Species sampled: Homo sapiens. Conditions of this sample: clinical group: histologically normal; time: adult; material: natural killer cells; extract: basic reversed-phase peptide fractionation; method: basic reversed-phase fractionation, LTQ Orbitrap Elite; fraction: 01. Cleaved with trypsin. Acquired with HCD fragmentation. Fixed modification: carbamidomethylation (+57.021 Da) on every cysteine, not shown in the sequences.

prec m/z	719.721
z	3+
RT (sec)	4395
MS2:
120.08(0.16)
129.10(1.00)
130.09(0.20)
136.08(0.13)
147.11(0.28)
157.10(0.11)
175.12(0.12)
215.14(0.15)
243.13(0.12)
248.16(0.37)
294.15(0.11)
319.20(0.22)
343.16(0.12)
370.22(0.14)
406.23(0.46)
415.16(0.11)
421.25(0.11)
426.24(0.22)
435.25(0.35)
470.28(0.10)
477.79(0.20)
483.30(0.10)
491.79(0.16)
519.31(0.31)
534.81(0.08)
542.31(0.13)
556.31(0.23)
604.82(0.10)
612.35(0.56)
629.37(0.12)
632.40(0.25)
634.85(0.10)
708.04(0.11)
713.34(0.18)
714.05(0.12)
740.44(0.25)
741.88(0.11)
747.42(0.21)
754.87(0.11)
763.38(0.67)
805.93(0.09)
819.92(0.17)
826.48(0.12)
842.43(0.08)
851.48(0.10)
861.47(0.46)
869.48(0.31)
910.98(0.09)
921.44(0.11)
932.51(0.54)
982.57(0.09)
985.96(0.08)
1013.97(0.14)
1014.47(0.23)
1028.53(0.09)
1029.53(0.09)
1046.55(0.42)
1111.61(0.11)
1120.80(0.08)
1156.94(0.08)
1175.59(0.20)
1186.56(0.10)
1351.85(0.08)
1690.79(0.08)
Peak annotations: y1 +K (147.11), y2 +T (248.16), y3 +A (319.20), y4 +S (406.23), y5 +L (519.31), y6 +L (632.40), y7 +D (747.42), y8 +N (861.47), y9 +A (932.51), y10 +N (1046.55), y11 +E (1175.59), b1 +(+43.01)-I (157.10), b3 +GR (370.22), b4 +L (483.30), b5 +E (612.35), b6 +K (740.44), b7 +E (869.48), b7^2 (435.25), b8 +L (982.57), b8^2 (491.79), b9 +E (1111.61), b9^2 (556.31), b13^2 (763.38), b14^2 +L (819.92), y1-17 (130.09), y10-18 (1028.53), y10-17 (1029.53), b7-18 (851.48), b7-18^2 (426.24), b10-17^2 (604.82), b13-17^2 (754.87), b16-18^2 (910.98), a1 (129.10), precursor-17^3 (714.05), int. LE-28 (215.14), int. LE (243.13), int. NDL (343.16), int. NAND (415.16)
Candidate sequences: {"(+43.01)-IGRLEKELENANDLLSATK": "99%"}
Intensity explained: 76%; Bond coverage: 17 of 18; From protein: Nucleoprotein TPR (TPR, P12270); Position in protein: 346-364; Taxon: Homo sapiens